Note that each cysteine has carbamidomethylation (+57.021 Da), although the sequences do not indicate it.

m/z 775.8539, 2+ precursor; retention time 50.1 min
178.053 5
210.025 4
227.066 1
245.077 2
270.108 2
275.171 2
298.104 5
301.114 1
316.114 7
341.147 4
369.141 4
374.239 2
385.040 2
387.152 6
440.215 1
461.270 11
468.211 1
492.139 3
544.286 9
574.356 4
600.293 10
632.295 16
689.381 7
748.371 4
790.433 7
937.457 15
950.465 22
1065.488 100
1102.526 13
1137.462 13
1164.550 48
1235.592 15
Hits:
1) EDAAVN[Deamidated]CTDISVQK, 99%
Modified residues: deamidation on N6; Elemental formula: C62H103N17O27S; Theoretical neutral mass: 1549.6930 Da; Precursor error: +0.2 ppm; Intensity explained: 72%; Cleavages seen: 11 of 13; Taxon: Homo sapiens; Observed mass: 1549.693 Da; Stretches of unproven order: E1-D2, Q13-K14
Fragment annotation:
227.07 b2-18
245.08 b2
275.17 y2
298.10 b3-18
316.11 b3
369.14 b4-18
374.24 y3
387.15 b4
461.27 y4
468.21 b5-18
492.14 internal N[Deamidated]CTD
574.36 y5
689.38 y6
790.43 y7
950.47 y8
1065.49 y9
1164.55 y10
1235.59 y11

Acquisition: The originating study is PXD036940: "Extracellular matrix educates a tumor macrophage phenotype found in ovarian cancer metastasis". Sample origin: Homo sapiens. Recorded for this sample: clinical group: ovarian cancer metastasis; extract: ECM enrichment, urea solubilization, trypsin digest. Cleaved with trypsin. The instrument used was Q Exactive.